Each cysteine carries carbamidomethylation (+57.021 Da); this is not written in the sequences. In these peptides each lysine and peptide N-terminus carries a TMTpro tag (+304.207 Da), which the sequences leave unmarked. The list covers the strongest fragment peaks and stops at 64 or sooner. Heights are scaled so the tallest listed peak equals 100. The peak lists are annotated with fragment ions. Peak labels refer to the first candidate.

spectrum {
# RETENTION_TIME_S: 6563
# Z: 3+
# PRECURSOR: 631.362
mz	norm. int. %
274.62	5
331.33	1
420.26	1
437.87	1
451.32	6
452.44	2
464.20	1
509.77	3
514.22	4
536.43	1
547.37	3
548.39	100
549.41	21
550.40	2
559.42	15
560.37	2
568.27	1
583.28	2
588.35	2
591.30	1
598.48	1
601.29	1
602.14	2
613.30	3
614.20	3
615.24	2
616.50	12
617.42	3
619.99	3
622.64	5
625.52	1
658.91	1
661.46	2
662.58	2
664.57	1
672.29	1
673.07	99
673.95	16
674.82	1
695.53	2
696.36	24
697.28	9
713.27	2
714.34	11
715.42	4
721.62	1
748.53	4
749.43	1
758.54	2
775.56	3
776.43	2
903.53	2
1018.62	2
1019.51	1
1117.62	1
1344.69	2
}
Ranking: not identified
Observed mass: 1891.064 Da

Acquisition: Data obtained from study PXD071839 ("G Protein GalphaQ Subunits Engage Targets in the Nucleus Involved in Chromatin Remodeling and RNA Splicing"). The sample originates from Homo sapiens. The protein sample was treated with trypsin for digestion. Fragment spectra were generated by CID and measured on Orbitrap Fusion. MS2 resolution: low (0.5 m/z tolerance).